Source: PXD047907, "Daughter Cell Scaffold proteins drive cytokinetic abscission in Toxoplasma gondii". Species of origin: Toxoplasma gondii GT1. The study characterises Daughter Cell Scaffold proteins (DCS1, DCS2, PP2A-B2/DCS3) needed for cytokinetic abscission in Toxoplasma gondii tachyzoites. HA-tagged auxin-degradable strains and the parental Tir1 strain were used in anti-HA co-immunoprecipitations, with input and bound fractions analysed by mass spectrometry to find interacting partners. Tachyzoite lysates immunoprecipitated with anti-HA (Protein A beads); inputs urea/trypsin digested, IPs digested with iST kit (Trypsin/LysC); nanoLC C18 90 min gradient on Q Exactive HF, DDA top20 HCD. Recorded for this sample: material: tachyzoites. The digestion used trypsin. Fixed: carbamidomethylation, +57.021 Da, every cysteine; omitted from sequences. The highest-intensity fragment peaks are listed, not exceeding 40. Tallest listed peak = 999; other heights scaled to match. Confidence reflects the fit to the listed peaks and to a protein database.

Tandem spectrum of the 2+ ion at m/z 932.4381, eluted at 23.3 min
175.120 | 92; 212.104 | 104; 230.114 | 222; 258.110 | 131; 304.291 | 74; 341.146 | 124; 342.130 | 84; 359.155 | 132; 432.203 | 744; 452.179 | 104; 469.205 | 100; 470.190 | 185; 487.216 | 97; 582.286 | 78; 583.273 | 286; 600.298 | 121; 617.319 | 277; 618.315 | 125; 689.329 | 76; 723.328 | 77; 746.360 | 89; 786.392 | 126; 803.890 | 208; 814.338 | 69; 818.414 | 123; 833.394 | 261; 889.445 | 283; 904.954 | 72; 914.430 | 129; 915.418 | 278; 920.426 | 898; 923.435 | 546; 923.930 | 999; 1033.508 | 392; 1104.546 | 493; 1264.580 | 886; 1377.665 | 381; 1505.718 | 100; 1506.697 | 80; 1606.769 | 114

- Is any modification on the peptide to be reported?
  Nope.

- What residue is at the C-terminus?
  Arginine, written R.

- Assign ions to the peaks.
  175.12 is y1, 432.20 is y3, 617.32 is y5, 746.36 is y6, 833.39 is y7, 920.43 is y8, 1033.51 is y9, 1104.55 is y10, 1264.58 is y11, 1377.67 is y12, 689.33 is y12++, 1505.72 is y13, 1606.77 is y14, 803.89 is y14++, 258.11 is b2, 359.16 is b3, 487.22 is b4, 600.30 is b5, 341.15 is b3-H2O, 342.13 is b3-NH3, 469.21 is b4-H2O, 470.19 is b4-NH3, 582.29 is b5-H2O, 583.27 is b5-NH3, 814.34 is b7-NH3, 230.11 is a2, 923.44 is prec-H2O++, 923.93 is prec-NH3++

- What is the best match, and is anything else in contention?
  QETQLCAISSEGKPCR
Estimated probability: 99%

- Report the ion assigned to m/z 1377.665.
  m/z 1377.665 corresponds to y12, i.e. the last 12 residues (LCAISSEGKPCR), charge 1+.

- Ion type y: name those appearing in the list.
  y1, y3, y5, y6, y7, y8, y9, y10, y11, y12, y13 and y14.

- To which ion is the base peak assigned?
  The signal at m/z 923.930 is annotated prec-NH3++: the whole peptide after loss of ammonia.

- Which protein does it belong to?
  Micronemal protein 3 (MIC3, A0A7J6KDB0), residues 71 to 86 (other genes whose proteins hold it: 1).